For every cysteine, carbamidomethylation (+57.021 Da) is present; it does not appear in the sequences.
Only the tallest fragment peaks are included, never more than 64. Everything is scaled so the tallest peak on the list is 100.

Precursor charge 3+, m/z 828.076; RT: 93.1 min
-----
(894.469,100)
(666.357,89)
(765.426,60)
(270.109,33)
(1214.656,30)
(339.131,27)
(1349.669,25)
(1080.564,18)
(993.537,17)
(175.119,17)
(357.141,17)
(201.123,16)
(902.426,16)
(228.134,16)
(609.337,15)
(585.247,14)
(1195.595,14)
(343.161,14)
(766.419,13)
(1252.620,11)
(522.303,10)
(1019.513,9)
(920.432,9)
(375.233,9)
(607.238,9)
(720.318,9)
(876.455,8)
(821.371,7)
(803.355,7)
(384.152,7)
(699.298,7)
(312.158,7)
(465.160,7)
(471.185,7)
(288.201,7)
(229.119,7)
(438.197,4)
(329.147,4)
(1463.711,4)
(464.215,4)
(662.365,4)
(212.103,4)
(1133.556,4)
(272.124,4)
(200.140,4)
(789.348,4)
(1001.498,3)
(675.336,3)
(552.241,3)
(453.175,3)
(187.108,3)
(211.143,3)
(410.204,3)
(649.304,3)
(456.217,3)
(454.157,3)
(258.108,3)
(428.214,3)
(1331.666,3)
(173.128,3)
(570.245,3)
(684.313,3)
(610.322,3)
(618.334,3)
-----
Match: AAEGYDITVVNPGDSVEVGSFSLR (99%)
Chemical formula: C108H168N28O39
Monoisotopic mass: 2481.2023 Da
Matched intensity: 76%
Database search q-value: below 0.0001
Neutral mass: 2481.206 Da
Peaks accounted for:
173.128	internal TV-CO
175.119	y1+
187.108	internal SV
201.123	internal TV
212.103	internal NP
229.119	internal DI
258.108	internal AEG
270.109	internal PGD
272.124	b3+
288.201	y2+
329.147	b4+
357.141	internal PGDS
375.233	y3+
384.152	internal NPGD
465.160	internal EGYD
522.303	y4+
607.238	b6+
609.337	y5+
666.357	y6+
675.336	y13++
720.318	b7+
765.426	y7+
803.355	b8-H2O+
821.371	b8+
876.455	y8-H2O+
894.469	y8+
902.426	b9-H2O+
920.432	b9+
993.537	y9+
1001.498	b10-H2O+
1019.513	b10+
1080.564	y10+
1133.556	b11+
1195.595	y11+
1252.620	y12+
1331.666	y13-H2O+
1349.669	y13+
1463.711	y14+

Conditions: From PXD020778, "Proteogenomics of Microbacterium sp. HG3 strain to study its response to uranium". Taxonomy: Microbacterium sp. The sample: strain: HG3. Digestion protease: trypsin. Acquired on Q Exactive HF.